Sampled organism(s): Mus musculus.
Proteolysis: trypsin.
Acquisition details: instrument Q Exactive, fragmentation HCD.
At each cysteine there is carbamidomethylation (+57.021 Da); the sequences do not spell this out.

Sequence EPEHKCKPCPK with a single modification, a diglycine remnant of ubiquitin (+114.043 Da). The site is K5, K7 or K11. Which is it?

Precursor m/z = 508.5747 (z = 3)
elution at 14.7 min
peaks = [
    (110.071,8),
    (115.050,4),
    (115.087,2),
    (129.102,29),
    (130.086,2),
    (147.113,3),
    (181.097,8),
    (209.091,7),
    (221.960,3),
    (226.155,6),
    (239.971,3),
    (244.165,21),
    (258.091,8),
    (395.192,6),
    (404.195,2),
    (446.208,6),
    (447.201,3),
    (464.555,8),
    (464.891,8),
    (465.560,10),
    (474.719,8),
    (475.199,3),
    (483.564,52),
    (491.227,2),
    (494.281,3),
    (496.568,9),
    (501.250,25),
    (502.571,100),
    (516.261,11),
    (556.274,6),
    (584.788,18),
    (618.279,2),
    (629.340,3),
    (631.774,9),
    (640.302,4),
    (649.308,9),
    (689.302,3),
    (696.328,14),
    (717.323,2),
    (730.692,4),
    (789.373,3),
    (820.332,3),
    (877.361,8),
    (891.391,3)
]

K5 is the modified position, so the peptide reads EPEHK(gg)CKPCPK. A fit to y6^2 at 395.192, y5 at 629.340 and y6 at 789.373 is obtained with K5 and not with K7. Looking at y2 at 244.165, y6^2 at 395.192 and y4 at 501.250, the match is with K5, not with K11.

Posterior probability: 99%
Assigned peaks: 147.113 (y1), 244.165 (y2), 404.195 (y3), 501.250 (y4), 629.340 (y5), 789.373 (y6), 395.192 (y6^2), 516.261 (y7^2), 584.788 (y8^2), 649.308 (y9^2), 465.560 (y10^3), 689.302 (b10^2), 129.102 (y1-H2O), 130.086 (y1-NH3), 226.155 (y2-H2O), 640.302 (y9-H2O^2), 209.091 (b2-H2O), 475.199 (b4-H2O), 717.323 (b5-H2O), 877.361 (b6-H2O), 631.774 (b9-H2O^2), 502.571 (precursor-H2O^3), 258.091 (PC internal), 110.071 (H immonium)